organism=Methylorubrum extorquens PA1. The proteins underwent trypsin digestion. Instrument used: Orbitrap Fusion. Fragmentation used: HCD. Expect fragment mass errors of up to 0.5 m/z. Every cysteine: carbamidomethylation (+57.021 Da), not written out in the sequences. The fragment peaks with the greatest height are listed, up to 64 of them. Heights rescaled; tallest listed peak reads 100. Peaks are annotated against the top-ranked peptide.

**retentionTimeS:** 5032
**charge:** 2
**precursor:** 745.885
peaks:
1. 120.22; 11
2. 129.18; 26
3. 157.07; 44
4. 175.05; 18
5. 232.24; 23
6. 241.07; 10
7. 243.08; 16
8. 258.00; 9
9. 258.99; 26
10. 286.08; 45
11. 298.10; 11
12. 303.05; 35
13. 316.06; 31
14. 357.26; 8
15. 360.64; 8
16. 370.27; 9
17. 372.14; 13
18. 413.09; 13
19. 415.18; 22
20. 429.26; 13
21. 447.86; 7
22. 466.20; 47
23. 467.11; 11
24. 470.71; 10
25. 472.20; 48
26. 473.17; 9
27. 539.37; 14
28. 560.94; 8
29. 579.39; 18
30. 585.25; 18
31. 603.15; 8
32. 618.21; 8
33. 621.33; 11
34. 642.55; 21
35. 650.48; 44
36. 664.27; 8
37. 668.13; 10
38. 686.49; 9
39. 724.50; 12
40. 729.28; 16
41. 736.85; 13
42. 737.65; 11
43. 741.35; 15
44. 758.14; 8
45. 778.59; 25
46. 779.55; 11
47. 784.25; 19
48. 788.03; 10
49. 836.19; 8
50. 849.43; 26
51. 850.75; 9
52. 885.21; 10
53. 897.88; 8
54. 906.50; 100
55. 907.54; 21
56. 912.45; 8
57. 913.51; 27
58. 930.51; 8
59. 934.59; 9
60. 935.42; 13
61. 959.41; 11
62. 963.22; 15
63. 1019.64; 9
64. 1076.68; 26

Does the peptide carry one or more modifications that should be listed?
Yes, it bears carbamylation on the N-terminus.

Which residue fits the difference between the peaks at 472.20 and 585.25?
The difference is 113.05, which corresponds to leucine or isoleucine (L/I), residue mass 113.08.

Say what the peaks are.
a1+ at 129.18, b1+ at 157.07, y1+ at 175.05, y2+ at 232.24, a2+ at 258.00, b2+ at 286.08, y3+ at 303.05, b3+ at 415.18, y4+ at 466.20, y4+ M+1 at 467.11, b4+ at 472.20, b4+ M+1 at 473.17, y5+ at 579.39, b5+ at 585.25, b6+ at 642.55, y6+ at 650.48, y13++ at 668.13, p-H2O++ at 736.85, y7+ at 778.59, y7+ M+1 at 779.55, y8+ at 849.43, y9+ at 906.50, y9+ M+1 at 907.54, b9+ at 912.45, y10+ at 1019.64, y11+ at 1076.68

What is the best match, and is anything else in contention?
[+43.0058]-IEEGLGAQALYAGR
Reliability: strong, 90%

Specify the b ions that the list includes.
b1, b2, b3, b4, b5, b6 and b9.

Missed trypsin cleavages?
None.

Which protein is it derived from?
Enolase (eno, A9W6G9), residues 407 to 420.